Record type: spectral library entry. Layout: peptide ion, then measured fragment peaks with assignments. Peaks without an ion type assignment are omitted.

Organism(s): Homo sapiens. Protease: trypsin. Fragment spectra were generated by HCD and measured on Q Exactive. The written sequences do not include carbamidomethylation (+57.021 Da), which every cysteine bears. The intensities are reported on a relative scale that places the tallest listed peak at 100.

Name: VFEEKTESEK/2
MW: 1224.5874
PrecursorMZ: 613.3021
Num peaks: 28
102.055 7 immonium E
120.081 67 immonium F
129.102 52 y1-H2O
130.086 19 y1-NH3
147.112 26 y1
219.149 100 a2
247.144 39 b2
249.123 8 int. FE-CO
258.145 8 y2-H2O
276.155 4 y2
277.118 15 int. FE
363.187 15 y3
376.186 3 b3
416.706 4 y7-H2O++
481.227 26 y8-H2O++
490.231 9 y8++
492.230 8 y4
554.761 3 y9-H2O++
563.765 91 y9++
575.265 9 y5-H2O
593.276 33 y5
604.295 7 precursor-H2O++
721.370 29 y6
832.401 11 y7-H2O
850.412 52 y7
961.447 22 y8-H2O
979.455 100 y8
1126.521 31 y9
P(correct): 99%

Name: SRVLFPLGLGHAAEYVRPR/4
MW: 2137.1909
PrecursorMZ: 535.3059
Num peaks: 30
110.071 12 immonium H
120.081 27 immonium F
175.119 8 y1
195.088 7 int. GH
272.172 7 y2
345.705 7 y5++
350.710 21 b6++
366.865 11 y9+++
385.872 10 y10+++
435.761 5 b8++
442.574 7 y12+++
445.745 7 y7++
456.292 22 b4
481.264 24 y8++
549.792 20 y9++
575.366 14 a5
578.304 57 y10++
603.360 100 b5
634.846 15 y11++
654.844 7 y12-NH3++
663.356 92 y12++
719.897 29 y13++
768.425 12 y14++
785.502 5 a7
813.499 6 b7
870.518 29 b8
890.482 6 y7
944.491 6 y8-NH3
961.518 6 y8
1040.624 9 b10
P(correct): 99%

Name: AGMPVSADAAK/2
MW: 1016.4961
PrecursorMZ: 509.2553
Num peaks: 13
104.053 77 immonium M
129.102 100 y1-H2O
130.086 34 y1-NH3
147.113 47 y1
240.134 14 int. VSA-H2O
258.145 20 int. VSA
289.187 12 y3
379.705 55 y8++
470.225 12 int. PVSAD
500.736 53 precursor-NH3++
562.282 68 y6
661.350 32 y7
758.403 82 y8
P(correct): 99%